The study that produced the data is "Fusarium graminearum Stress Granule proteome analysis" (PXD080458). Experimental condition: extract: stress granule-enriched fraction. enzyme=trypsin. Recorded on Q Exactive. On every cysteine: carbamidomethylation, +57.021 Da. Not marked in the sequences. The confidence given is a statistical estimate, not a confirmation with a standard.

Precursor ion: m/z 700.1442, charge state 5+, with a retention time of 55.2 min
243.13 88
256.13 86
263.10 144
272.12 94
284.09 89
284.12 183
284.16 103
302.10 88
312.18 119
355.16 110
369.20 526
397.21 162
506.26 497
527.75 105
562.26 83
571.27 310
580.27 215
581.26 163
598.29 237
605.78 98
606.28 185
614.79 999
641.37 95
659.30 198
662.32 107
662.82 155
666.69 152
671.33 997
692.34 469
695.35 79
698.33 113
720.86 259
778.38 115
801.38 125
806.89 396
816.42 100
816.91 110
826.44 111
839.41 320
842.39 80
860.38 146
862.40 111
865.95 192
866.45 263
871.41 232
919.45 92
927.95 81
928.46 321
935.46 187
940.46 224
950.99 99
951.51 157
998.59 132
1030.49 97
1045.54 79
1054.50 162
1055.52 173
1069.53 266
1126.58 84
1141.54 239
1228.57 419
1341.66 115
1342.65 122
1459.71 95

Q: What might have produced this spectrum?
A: {"NSPEGIFDAATQKPSVLEGDVLSSNTFWHGHR": "secure, 99%"}

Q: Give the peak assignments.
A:
y10(2+): 614.79
y11(2+): 671.33
y3: 369.20
y4: 506.26
y5: 692.34
y10: 1228.57
y14(2+): 806.89
y6: 839.41
y9(2+): 571.27
y19(2+): 1069.53
y12(2+): 720.86
y9: 1141.54
b6: 598.29
y15(2+): 871.41
y7: 940.46
b6-H2O: 580.27
internal PEGIFD: 659.30
y10-NH3(2+): 606.28
internal PEG: 284.12
b6-NH3: 581.26
internal PEGI: 397.21
y8: 1054.50
y11-H2O(2+) iso1: 662.82
b8: 860.38
internal FD: 263.10
y11 iso1: 1342.65
y2: 312.18
y13(2+): 778.38
y11: 1341.66
y15-H2O(2+): 862.40
y11-H2O(2+): 662.32
y8(2+): 527.75
internal PSV: 284.16
y10-H2O(2+): 605.78
internal GDV: 272.12
internal EGD-H2O: 284.09
internal EGD: 302.10
internal LE: 243.13
y9-H2O(2+): 562.26
y16(2+): 927.95

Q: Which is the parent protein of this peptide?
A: Purine nucleoside permease (FUG_LOCUS211552, A0A2H3GIG7, Gibberella zeae), residues 204 to 235.

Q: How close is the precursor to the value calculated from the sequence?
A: The mass error is +1.1 ppm, as the calculated m/z is 700.1434.

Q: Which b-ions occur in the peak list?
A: b6 and b8.

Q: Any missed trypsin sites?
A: Missed cleavages: none.